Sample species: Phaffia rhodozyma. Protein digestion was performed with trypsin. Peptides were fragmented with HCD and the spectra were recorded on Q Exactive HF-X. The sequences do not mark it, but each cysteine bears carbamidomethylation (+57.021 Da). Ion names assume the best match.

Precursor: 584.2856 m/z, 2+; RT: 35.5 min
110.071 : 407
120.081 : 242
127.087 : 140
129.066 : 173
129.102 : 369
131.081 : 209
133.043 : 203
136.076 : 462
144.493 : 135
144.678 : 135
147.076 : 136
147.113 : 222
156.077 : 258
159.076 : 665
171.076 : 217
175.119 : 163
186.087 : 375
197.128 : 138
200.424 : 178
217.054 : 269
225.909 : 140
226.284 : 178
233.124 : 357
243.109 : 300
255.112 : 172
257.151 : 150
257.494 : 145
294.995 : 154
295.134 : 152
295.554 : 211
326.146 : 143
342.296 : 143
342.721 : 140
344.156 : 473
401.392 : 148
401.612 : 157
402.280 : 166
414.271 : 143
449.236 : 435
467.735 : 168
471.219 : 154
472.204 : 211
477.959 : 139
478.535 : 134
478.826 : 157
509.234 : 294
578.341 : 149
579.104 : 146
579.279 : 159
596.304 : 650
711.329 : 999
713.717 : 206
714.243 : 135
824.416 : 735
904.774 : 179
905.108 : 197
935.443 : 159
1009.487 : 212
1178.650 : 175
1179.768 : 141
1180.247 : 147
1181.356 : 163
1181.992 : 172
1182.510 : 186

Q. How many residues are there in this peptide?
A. Peptide length = 12 residues.

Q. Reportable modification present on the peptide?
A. Modifications to report: none.

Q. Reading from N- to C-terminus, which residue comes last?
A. K, lysine.

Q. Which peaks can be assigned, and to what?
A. 147.113 is y1 +K, 449.236 is y5, 596.304 is y6 +F, 711.329 is y7 +D, 824.416 is y8 +I, 1009.487 is y10 +GQ, 159.076 is b2 +TG, 344.156 is b4 +GQ, 129.102 is y1-H2O, 579.279 is y6-NH3, 935.443 is y9-NH3, 467.735 is y9-H2O(2+), 326.146 is b4-H2O, 131.081 is a2, 243.109 is GGQ internal, 120.081 is Imm-F

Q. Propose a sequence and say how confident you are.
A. TGGQIDFGSSAK
Est. probability: 0.99

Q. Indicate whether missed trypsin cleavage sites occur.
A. No, none.

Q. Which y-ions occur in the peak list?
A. y1, y5, y6, y7, y8 and y10.

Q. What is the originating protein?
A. DASH complex subunit ASK1 (A0A0F7SYN2), residues 548 to 559.

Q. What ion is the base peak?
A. Ion: y7. m/z: 711.329. Corresponds to the last 7 residues (DFGSSAK), charge 1+.